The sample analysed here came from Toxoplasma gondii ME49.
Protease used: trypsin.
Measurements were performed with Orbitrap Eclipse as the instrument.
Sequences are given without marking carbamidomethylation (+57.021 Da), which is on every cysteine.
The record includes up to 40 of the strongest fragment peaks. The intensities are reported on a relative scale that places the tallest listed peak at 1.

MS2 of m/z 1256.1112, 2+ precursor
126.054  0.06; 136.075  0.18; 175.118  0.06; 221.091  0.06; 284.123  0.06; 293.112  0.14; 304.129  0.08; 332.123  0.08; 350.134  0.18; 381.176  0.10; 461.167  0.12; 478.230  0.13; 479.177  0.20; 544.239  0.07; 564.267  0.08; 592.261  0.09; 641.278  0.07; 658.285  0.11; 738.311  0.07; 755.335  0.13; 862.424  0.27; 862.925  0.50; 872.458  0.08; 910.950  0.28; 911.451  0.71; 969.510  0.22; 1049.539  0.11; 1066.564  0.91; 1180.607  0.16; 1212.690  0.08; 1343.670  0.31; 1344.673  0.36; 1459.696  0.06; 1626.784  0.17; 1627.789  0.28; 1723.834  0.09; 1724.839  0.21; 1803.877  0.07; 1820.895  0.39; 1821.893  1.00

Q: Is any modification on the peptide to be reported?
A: No reportable modification.

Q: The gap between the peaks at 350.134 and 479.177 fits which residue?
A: Gap: 129.043 | Match: glutamate (E) | Residue mass: 129.043

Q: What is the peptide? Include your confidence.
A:
1. EGYEIVPPPADYNPPPSSAAAAAAR: firm, 99%

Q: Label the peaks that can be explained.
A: 136.08 (imm(Y)); 175.12 (y1+); 221.09 (internal GY); 284.12 (internal PAD); 293.11 (internal YE); 332.12 (b3-H2O+); 350.13 (b3+); 381.18 (internal PPAD); 461.17 (b4-H2O+); 478.23 (internal PPPAD); 479.18 (b4+); 544.24 (internal PPADY); 564.27 (a5+); 592.26 (b5+); 658.29 (internal PPADYN); 862.42 (y18++); 862.93 (y18++ isotope); 872.46 (y10+); 910.95 (y19++); 969.51 (y11+); 1049.54 (y12-NH3+); 1066.56 (y12+); 1180.61 (y13+); 1343.67 (y14+); 1344.67 (y14+ isotope); 1626.78 (y17+); 1627.79 (y17+ isotope); 1723.83 (y18+); 1803.88 (y19-NH3+); 1820.90 (y19+)